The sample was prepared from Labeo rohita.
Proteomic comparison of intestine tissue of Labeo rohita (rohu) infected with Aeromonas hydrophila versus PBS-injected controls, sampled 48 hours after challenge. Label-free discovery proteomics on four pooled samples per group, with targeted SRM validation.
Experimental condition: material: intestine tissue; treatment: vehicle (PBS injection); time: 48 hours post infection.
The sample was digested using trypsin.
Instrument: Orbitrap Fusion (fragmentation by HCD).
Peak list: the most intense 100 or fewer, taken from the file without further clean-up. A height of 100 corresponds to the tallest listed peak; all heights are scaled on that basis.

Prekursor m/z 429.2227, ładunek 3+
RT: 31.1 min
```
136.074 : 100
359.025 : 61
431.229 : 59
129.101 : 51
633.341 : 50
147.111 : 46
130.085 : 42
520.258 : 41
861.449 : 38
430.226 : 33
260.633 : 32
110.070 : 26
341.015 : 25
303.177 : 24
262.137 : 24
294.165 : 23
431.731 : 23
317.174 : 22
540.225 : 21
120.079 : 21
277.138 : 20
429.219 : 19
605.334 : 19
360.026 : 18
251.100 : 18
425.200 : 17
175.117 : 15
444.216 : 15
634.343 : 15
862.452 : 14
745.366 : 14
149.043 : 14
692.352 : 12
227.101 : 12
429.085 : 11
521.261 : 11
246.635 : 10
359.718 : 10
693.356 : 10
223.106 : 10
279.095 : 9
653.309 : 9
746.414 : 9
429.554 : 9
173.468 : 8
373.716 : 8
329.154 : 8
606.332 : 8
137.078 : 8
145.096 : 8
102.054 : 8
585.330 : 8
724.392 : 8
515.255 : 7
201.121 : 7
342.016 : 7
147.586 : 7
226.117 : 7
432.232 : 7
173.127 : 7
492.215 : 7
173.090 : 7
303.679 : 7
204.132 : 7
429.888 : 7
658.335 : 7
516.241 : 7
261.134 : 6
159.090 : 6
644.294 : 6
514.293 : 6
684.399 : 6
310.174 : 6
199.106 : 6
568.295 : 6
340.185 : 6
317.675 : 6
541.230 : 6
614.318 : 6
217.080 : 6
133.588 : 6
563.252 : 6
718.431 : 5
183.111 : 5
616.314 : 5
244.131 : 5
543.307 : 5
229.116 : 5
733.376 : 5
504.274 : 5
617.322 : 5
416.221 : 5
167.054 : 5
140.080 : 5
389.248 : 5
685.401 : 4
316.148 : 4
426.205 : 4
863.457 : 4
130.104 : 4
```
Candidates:
1) HRPELIDYDK, probability 0.99
Chemical formula: C57H88N16O18
Calculated monoisotopic mass: 1284.6463 Da
Precursor mass error: +0.0 ppm
Bond coverage: 7 of 9
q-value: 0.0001
Observed mass: 1284.646 Da
Order not shown by the fragments: H1-R2, P3-E4
Fragment annotation: 102.054: imm. E; 110.070: imm. H; 129.101: y1-18; 130.085: y1-17; 130.104: y1-18 M+1; 136.074: imm. Y; 137.078: imm. Y M+1; 147.111: y1; 147.586: b2^2; 199.106: int PE-28; 227.101: int PE; 229.116: int ID; 251.100: int DY-28; 260.633: b4^2; 261.134: b4^2 M+1; 262.137: y2; 277.138: b2-17; 279.095: int DY; 294.165: b2; 317.174: b5^2; 317.675: b5^2 M+1; 340.185: int PEL; 373.716: b6^2; 425.200: y3; 426.205: y3 M+1; 429.219: precursor^3; 429.554: precursor^3 M+1; 429.888: precursor^3 M+2; 431.229: b7^2; 431.731: b7^2 M+1; 432.232: b7^2 M+2; 520.258: b4; 521.261: b4 M+1; 540.225: y4; 541.230: y4 M+1; 568.295: int PELID; 616.314: b5-17; 633.341: b5; 634.343: b5 M+1; 653.309: y5; 861.449: b7; 862.452: b7 M+1; 863.457: b7 M+2
Probably mixed in: LSDIPEGK (2+), giving 201.121: b2; 204.132: y2; 316.148: b3; 430.226: y4; 543.307: y5; 658.335: y6; 745.366: y7